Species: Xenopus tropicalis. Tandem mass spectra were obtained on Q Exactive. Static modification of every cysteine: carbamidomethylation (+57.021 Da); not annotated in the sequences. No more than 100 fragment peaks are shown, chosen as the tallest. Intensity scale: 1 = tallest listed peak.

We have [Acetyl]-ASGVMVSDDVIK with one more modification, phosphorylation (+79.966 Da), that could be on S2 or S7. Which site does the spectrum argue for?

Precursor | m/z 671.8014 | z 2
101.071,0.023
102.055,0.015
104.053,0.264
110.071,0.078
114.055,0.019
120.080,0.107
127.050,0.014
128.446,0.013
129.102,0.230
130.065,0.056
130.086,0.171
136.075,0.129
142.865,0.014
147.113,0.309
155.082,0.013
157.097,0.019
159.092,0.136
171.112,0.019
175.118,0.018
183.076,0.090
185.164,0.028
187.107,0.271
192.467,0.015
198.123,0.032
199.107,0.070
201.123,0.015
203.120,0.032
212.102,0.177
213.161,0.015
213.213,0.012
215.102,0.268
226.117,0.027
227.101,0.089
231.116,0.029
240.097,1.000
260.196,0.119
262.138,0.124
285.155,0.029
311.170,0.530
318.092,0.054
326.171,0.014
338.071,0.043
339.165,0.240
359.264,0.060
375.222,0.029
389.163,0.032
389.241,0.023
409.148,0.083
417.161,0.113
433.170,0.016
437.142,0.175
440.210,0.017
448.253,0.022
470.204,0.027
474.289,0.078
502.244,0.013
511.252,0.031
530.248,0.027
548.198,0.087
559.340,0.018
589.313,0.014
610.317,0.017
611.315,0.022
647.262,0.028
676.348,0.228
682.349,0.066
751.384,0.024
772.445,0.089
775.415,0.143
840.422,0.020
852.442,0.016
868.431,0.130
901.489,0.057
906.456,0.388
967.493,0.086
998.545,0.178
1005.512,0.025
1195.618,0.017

ion(s): b(4)+ at 437.142, y(6)+ at 676.348 and y(8)+ at 906.456 | fits: S2 | does not fit: S7. The site is S2: [Acetyl]-AS[Phospho]GVMVSDDVIK.

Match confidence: confident, 99%
Fragment annotation:
240.097 → b(3)-H3PO4+
906.456 → y(8)+
147.113 → y(1)+
187.107 → int. VS
215.102 → int. DV
104.053 → immonium M
339.165 → b(4)-H3PO4+
129.102 → y(1)-H2O+
676.348 → y(6)+
437.142 → b(4)+
130.086 → y(1)-NH3+
775.415 → y(7)+
260.196 → y(2)+
417.161 → int. VSDD
183.076 → b(2)-H3PO4+
409.148 → a(4)+
474.289 → y(4)+
359.264 → y(3)+
318.092 → int. SDD
338.071 → b(3)+
203.120 → int. VM-CO
231.116 → int. VM
185.164 → int. VI-CO
470.204 → b(5)-H3PO4+
1005.512 → y(9)+
157.097 → int. GV
114.055 → b(1)+
433.170 → int. MVSD
213.161 → int. VI
589.313 → y(5)+